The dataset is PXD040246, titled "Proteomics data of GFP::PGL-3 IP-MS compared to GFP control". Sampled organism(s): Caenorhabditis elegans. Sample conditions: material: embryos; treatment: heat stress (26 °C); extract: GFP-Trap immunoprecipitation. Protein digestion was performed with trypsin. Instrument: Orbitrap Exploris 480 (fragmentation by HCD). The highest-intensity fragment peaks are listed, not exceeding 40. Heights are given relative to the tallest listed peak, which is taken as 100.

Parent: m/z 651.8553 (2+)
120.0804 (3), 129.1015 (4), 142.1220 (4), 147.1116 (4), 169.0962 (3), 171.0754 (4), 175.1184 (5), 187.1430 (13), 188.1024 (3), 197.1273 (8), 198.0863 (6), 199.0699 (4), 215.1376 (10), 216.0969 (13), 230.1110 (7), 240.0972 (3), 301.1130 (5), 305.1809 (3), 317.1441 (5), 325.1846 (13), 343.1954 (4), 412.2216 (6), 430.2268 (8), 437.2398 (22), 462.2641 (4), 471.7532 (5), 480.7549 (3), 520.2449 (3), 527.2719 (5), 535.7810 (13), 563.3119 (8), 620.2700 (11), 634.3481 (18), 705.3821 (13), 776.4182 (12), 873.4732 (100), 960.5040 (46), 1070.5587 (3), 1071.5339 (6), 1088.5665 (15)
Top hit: LTQSPAAATSSLR
P(correct): 99%
Formula: C54H95N17O20
Theoretical neutral mass: 1301.6939 Da
Mass error: +1.6 ppm
Intensity explained: 86%
Bonds covered: 9 of 12
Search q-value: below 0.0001
Source protein: SAM domain-containing protein (CELE_F53F8.5, O62258)
Protein's organism: Caenorhabditis elegans
Order not fixed by the main ion series: L1-T2, S10-L12
Peaks accounted for: {"169.0962": "PA internal", "175.1184": "y1", "187.1430": "a2", "188.1024": "QS-CO internal", "197.1273": "b2-H2O", "198.0863": "QS-H2O internal", "215.1376": "b2", "216.0969": "QS internal", "230.1110": "TQ internal", "317.1441": "TQS internal", "325.1846": "b3-H2O", "343.1954": "b3", "430.2268": "b4", "437.2398": "y9^2", "462.2641": "y4", "471.7532": "y10-H2O^2", "480.7549": "y10^2", "535.7810": "y11-H2O^2", "563.3119": "y5", "634.3481": "y6", "705.3821": "y7", "776.4182": "y8", "873.4732": "y9", "960.5040": "y10", "1070.5587": "y11-H2O", "1071.5339": "y11-NH3", "1088.5665": "y11"}